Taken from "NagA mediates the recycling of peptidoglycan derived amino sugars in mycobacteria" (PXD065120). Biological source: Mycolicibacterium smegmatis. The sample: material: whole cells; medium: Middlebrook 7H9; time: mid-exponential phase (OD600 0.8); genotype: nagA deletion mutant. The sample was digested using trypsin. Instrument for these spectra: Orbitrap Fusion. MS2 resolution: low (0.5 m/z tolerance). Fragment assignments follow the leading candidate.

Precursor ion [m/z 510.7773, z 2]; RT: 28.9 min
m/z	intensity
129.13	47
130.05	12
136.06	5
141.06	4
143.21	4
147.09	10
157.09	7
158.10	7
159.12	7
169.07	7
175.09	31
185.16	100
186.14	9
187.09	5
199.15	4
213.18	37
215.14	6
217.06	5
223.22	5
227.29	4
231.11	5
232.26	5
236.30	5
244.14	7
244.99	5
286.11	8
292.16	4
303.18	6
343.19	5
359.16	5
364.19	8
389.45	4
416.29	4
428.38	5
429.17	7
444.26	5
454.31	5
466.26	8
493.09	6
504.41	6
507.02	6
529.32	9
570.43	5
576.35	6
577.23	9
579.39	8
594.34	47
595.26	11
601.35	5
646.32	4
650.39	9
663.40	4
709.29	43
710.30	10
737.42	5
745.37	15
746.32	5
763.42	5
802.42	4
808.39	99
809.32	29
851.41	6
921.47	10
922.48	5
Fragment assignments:
175.09	y1 +R
303.18	y2 +Q
466.26	y3 +Y
594.34	y4 +Q
709.29	y5 +D
808.39	y6 +V
921.47	y7 +I
213.18	b2 +VI
157.09	y1-H2O
286.11	y2-NH3
577.23	y4-NH3
185.16	a2
136.06	Imm-Y
595.26	y4 13C
710.30	y5 13C
809.32	y6 13C
922.48	y7 13C
Candidate sequences:
1. VIVDQYQR (confidence 99%)
Elemental formula: C45H73N13O14
Theoretical neutral mass: 1019.5400 Da
Explained intensity: 59%
Bond coverage: 7 of 7
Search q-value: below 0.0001